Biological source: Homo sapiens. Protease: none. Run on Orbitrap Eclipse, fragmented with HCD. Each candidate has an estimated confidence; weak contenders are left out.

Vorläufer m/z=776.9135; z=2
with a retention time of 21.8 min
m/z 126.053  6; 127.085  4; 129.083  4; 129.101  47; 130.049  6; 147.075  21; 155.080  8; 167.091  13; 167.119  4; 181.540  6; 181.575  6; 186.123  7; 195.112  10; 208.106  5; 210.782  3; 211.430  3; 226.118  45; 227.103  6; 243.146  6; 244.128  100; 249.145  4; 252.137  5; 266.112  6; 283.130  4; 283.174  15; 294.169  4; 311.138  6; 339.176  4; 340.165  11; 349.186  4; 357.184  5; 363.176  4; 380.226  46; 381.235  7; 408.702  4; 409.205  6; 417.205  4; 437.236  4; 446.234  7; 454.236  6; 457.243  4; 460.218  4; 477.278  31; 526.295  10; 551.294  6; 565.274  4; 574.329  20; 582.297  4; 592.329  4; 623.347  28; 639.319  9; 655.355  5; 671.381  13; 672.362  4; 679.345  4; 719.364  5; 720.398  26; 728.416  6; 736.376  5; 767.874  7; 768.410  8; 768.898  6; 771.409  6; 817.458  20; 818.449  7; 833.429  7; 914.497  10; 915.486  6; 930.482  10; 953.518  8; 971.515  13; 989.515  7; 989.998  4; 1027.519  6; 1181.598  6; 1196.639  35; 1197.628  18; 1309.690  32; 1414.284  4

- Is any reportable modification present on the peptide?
  No, there is none to report.

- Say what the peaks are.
  y1 +Q	147.075
y2 +P	244.128
y5 +PGK	526.295
y6 +P	623.347
y7 +P	720.398
y8 +P	817.458
y9 +P	914.497
y10 +G	971.515
y12 +PQ	1196.639
b4	357.184
b5 +P	454.236
b6 +Q	582.297
b7 +G	639.319
b8 +P	736.376
b9 +P	833.429
b10 +P	930.482
b11 +P	1027.519
b13 +PG	1181.598
b14 +K	1309.690
b14(2+)	655.355
y1-NH3	130.049
y2-H2O	226.118
y2-NH3	227.103
b4-H2O	339.176
b4-NH3	340.165
b6-NH3	565.274
b9-NH3(2+)	408.702
parent-NH3(2+)	768.410
int(GP-CO)	127.085
int(GP)	155.080
int(GK)	186.123
int(PP)	195.112
int(NK)	243.146
int(PGK)	283.174
int(GPPP)	349.186
int(PPGK)	380.226
int(PPPPG)	446.234
int(PPPGK)	477.278
int(PPPPGK)	574.329

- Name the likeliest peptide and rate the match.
  GGNKPQGPPPPPGKPQ (prob. 99%)

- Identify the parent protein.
  Basic salivary proline-rich protein 1 (PRB1, P04280), residues 43 to 58.

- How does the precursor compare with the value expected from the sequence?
  Calculated m/z 776.9152 implies an error of -2.1 ppm.